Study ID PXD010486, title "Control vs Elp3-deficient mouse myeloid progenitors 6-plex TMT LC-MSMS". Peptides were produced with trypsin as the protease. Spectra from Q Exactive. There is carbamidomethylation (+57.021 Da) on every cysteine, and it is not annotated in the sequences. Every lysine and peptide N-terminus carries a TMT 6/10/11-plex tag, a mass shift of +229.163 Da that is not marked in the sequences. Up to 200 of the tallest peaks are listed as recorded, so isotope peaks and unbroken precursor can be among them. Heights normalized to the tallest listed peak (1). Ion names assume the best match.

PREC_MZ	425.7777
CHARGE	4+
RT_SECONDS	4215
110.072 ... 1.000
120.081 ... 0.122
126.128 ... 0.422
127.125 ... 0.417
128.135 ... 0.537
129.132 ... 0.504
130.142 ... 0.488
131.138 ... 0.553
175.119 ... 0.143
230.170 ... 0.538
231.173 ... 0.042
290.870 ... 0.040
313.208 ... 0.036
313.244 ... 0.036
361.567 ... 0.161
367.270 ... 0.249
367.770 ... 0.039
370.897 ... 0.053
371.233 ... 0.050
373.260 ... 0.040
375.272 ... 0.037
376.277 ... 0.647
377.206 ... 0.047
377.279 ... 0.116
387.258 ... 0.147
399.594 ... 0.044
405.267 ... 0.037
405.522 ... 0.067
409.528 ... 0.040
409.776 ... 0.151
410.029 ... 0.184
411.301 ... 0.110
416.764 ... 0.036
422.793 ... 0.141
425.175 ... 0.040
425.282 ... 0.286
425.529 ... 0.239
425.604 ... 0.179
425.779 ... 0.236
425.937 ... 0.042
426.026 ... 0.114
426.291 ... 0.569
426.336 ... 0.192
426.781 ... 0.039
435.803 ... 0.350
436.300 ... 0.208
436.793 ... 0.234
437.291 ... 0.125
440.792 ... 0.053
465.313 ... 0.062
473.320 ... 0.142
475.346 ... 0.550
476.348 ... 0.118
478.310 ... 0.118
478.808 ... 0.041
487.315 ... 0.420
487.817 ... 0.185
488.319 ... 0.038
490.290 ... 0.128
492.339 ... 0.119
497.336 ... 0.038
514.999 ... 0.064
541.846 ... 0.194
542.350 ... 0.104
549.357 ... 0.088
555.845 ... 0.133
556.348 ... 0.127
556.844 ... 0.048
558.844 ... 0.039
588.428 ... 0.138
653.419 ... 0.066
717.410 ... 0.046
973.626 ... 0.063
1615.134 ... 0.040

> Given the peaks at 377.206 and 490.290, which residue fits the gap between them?
Subtraction gives 113.084, which matches the residue mass of leucine or isoleucine (L/I) (113.084).

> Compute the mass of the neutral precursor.
Using (m/z − 1.00728) × 4, the mass is 1699.082 Da.

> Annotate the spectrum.
376.277: y1, 367.270: y2++, 435.803: y3++, 290.870: y3+++, 492.339: y4++, 549.357: y5++, 377.206: b1, 490.290: b2, 717.410: b4, 426.291: b2-CH4SO, 653.419: b4-CH4SO, 409.776: precursor-CH4SO++++, 425.779: precursor++++, 110.072: immonium H, 230.170: cleaved tag, 126.128: reporter ion, 127.125: reporter ion, 128.135: reporter ion, 129.132: reporter ion, 130.142: reporter ion, 131.138: reporter ion, 231.173: cleaved tag iso1, 367.770: y2++ iso1, 377.279: y1 iso1, 410.029: precursor-CH4SO++++ iso1, 426.026: precursor++++ iso1

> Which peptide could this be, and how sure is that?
{"M[+15.9949]LLNLHKK": "confident, 99%"}

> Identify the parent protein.
26S proteasome non-ATPase regulatory subunit 14 (Psmd14, O35593), residues 216 to 223.